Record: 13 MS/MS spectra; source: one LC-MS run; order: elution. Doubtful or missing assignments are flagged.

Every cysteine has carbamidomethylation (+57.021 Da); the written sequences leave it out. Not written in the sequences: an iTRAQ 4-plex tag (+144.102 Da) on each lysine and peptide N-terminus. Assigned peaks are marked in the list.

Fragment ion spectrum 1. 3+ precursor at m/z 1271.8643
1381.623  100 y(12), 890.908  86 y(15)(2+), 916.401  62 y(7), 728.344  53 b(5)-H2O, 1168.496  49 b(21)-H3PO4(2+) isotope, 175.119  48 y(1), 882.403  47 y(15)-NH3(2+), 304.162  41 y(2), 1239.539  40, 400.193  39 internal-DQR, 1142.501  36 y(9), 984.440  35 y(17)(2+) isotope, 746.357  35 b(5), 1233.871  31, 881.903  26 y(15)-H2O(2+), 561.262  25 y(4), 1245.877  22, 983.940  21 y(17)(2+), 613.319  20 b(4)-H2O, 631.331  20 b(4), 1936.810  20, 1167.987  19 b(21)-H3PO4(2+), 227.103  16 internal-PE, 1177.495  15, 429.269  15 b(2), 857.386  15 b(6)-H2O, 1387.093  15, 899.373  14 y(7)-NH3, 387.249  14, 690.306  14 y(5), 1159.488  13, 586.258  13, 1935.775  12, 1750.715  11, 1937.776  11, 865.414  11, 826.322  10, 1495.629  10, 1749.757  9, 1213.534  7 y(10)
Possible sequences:
1. QRSDDES(+79.97)PSTSSGSSDADQRDPAAPEPEEQEER (prob. 0.45)
2. QRSDDESPSTS(+79.97)SGSSDADQRDPAAPEPEEQEER (prob. 0.10)
3. QRSDDESPSTSSGS(+79.97)SDADQRDPAAPEPEEQEER (prob. 0.10)
4. QRSDDESPSTSS(+79.97)GSSDADQRDPAAPEPEEQEER (prob. 0.10)
The fragments leave the site open.

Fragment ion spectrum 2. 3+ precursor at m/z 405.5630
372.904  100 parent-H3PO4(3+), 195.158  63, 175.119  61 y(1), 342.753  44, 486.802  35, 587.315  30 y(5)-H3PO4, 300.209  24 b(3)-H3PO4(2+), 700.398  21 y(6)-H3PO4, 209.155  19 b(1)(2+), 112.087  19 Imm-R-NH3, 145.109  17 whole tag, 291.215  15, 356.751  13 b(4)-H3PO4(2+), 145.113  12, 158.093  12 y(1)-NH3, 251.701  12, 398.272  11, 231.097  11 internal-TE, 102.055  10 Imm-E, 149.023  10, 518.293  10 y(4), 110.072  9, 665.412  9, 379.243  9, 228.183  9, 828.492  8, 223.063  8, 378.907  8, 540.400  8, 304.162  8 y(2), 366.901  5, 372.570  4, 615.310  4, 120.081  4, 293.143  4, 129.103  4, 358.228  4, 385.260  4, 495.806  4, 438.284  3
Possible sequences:
1. KIS(+79.97)ITER (prob. 0.90)
2. KLS(+79.97)LTER (prob. 0.05)
These differ only by I and L, which have the same mass.

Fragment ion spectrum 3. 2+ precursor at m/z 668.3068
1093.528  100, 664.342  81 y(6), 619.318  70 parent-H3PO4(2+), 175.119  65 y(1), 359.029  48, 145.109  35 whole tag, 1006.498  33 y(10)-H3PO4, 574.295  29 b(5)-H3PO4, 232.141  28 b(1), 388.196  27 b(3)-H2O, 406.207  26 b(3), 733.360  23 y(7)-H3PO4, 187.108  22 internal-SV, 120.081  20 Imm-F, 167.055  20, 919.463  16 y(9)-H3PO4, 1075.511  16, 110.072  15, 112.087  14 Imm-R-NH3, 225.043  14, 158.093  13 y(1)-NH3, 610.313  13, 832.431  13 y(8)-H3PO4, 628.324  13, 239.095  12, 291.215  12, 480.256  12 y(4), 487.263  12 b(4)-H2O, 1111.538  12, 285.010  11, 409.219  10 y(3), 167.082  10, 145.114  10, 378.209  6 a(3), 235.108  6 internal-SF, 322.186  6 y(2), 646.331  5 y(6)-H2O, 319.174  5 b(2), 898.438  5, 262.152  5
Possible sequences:
1. SSSVS(+79.97)PSASFR (prob. 0.99)

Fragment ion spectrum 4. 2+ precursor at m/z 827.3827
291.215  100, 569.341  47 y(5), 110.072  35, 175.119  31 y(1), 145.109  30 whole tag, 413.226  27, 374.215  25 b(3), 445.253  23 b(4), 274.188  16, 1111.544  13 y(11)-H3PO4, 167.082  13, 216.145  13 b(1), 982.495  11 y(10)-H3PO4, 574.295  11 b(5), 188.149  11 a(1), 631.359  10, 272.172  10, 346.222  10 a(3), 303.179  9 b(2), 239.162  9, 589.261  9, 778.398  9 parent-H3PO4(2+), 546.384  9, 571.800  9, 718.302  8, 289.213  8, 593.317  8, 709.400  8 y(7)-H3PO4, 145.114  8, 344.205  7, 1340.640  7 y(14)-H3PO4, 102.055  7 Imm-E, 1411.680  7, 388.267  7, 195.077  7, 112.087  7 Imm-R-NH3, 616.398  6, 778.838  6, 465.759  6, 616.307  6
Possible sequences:
1. ASAAEGSEAS(+79.97)PPSLR (prob. 0.95)

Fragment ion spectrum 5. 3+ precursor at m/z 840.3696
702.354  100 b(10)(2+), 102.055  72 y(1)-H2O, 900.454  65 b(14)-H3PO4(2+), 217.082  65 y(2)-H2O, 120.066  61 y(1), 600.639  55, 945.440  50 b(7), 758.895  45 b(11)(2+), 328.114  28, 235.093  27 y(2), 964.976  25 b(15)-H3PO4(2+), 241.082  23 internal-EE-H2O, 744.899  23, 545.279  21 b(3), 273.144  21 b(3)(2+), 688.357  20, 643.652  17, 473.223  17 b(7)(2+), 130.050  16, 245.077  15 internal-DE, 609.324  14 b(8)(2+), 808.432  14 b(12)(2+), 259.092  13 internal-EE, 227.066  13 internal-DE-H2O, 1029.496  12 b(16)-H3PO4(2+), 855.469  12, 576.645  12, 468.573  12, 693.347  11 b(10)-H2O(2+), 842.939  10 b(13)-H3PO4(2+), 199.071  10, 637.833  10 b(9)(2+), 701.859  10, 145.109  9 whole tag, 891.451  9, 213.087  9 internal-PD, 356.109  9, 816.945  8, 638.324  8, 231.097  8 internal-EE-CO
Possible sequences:
1. ERDTSPDKGELVS(+79.97)DEEEDT (prob. 0.99)

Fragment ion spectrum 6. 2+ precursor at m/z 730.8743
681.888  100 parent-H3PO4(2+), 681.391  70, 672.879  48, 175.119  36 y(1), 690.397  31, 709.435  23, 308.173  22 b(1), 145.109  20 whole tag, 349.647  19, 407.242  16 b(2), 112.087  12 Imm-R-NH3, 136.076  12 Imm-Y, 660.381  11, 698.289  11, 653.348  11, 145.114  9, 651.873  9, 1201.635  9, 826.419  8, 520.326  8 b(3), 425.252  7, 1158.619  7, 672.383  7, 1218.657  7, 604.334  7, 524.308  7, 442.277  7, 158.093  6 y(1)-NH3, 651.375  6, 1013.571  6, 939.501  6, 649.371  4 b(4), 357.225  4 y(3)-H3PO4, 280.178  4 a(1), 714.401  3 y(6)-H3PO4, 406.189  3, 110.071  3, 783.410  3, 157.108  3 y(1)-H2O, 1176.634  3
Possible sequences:
1. YVIESNRIS(+79.97)R (prob. 0.85)
2. YVIES(+79.97)NRISR (prob. 0.10)
The fragments leave the site open.

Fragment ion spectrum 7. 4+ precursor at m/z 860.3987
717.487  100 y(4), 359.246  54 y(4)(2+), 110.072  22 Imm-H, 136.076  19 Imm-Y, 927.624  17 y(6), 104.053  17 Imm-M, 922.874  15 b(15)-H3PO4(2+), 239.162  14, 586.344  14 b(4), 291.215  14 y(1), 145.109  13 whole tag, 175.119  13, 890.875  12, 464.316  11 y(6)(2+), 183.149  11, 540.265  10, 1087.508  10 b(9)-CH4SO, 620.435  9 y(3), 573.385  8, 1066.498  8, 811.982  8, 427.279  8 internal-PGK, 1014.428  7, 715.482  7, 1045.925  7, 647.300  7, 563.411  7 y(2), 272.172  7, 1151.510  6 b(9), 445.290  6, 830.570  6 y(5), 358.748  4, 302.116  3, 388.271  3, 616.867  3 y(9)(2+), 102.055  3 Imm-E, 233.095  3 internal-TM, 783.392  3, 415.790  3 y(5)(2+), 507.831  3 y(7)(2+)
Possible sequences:
1. GRLDSSEM(+15.99)DHS(+79.97)ENEDYTMSSPLPGKK (prob. 0.80)

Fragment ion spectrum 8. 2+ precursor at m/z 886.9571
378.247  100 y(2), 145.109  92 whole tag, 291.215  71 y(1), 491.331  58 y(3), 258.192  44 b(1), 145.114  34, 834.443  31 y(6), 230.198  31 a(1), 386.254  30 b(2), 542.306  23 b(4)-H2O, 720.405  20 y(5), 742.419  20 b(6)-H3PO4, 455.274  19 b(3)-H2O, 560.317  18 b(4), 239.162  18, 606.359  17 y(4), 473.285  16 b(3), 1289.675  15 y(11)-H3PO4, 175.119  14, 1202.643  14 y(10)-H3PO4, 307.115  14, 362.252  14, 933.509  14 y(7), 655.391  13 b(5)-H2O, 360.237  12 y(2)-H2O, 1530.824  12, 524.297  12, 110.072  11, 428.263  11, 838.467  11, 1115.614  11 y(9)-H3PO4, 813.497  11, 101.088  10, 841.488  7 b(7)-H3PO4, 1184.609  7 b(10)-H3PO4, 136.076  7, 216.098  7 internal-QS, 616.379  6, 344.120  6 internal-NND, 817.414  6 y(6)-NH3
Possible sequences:
1. IQSSLS(+79.97)VNNDISK (prob. 0.98)

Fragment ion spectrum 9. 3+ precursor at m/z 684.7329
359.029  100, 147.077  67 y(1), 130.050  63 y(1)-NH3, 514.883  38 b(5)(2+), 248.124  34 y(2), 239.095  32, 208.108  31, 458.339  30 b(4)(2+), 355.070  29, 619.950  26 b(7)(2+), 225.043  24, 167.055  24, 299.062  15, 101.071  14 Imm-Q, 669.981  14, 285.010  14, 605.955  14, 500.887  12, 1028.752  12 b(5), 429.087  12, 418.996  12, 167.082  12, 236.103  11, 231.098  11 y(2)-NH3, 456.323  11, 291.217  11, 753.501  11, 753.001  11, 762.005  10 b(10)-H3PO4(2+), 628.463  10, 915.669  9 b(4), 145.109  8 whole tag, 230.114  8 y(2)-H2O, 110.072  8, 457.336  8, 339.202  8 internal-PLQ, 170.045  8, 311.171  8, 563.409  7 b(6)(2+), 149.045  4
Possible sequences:
1. KLLKLPLQSS(+79.97)PSTQ (prob. 0.80)
2. KLLKLPLQS(+79.97)SPSTQ (prob. 0.15)
The fragments leave the site open.

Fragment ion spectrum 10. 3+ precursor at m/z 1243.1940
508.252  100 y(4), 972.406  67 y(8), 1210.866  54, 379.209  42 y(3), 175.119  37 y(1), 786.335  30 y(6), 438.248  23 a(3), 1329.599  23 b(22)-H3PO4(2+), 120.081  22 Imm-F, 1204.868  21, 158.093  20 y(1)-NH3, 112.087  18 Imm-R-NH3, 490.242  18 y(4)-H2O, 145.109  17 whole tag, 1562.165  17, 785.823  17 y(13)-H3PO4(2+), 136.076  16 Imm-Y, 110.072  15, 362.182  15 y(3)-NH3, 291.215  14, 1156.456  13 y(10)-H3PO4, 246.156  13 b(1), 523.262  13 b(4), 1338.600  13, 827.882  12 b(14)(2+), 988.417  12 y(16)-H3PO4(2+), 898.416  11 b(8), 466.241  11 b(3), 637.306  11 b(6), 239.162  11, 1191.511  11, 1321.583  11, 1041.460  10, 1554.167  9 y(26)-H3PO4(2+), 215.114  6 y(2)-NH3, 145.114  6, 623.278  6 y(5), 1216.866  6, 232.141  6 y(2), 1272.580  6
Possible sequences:
1. TGYGGGFNERENVEYIEREES(+79.97)DGEYDEFGR (prob. 0.99)

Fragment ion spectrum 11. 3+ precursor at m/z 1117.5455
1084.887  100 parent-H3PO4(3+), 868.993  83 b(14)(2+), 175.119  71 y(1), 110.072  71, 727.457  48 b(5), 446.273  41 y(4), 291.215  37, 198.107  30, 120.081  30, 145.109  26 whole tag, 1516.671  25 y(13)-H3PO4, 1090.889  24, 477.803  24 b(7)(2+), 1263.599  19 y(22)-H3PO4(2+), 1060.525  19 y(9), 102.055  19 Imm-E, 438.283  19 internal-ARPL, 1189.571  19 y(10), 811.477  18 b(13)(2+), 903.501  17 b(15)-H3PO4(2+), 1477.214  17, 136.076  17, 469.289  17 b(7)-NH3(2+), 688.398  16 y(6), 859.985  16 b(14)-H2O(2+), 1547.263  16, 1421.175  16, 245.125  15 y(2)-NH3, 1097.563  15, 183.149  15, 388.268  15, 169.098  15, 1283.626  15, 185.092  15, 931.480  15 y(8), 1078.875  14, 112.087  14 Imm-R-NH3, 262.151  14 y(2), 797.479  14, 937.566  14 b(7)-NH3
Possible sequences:
1. RLALEARPLLSQEDS(+79.97)EEEENELEALSR (prob. 0.90)

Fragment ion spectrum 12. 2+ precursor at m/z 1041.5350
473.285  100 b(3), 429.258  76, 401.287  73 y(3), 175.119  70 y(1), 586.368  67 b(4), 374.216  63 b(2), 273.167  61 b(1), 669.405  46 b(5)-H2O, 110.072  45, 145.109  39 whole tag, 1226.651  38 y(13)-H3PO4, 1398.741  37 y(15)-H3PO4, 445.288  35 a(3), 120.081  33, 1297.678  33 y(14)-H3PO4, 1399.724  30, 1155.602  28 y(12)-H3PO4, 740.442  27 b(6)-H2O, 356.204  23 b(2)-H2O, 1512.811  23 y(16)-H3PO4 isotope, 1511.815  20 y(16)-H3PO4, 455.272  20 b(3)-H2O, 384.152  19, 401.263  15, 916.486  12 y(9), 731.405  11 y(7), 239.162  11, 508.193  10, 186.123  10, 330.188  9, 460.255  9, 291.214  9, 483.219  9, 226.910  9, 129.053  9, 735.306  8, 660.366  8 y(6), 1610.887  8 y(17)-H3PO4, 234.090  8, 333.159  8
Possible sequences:
1. QTVLTAAGS(+79.97)IGQASGDLLR (prob. 0.99)

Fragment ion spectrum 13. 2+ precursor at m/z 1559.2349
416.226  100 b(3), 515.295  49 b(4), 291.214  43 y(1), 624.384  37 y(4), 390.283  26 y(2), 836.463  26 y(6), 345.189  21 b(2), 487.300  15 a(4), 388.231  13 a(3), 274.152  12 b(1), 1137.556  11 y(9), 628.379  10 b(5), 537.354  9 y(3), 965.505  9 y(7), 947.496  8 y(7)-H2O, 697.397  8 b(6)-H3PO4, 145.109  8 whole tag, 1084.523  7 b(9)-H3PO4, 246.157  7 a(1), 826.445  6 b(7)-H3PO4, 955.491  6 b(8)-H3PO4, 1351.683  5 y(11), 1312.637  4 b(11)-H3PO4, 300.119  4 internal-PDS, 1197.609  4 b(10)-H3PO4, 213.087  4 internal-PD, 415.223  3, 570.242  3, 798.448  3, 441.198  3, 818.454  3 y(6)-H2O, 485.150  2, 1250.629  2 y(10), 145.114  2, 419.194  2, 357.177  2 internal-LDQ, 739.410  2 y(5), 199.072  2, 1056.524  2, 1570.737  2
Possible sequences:
1. EAAVLS(+79.97)EEELDQEVTIGDEPDSFVK (prob. 0.99)

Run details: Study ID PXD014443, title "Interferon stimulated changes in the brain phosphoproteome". Source organism: Mus musculus. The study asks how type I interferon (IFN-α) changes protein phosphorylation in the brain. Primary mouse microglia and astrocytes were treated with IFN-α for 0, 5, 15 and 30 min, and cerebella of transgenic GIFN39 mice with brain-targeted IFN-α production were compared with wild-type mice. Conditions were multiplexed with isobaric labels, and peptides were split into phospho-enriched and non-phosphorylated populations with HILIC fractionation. Conditions of this sample: material: primary astrocytes; extract: singly phosphorylated peptides; fraction: 2. Digestion enzyme: trypsin. MS/MS acquired on Q Exactive.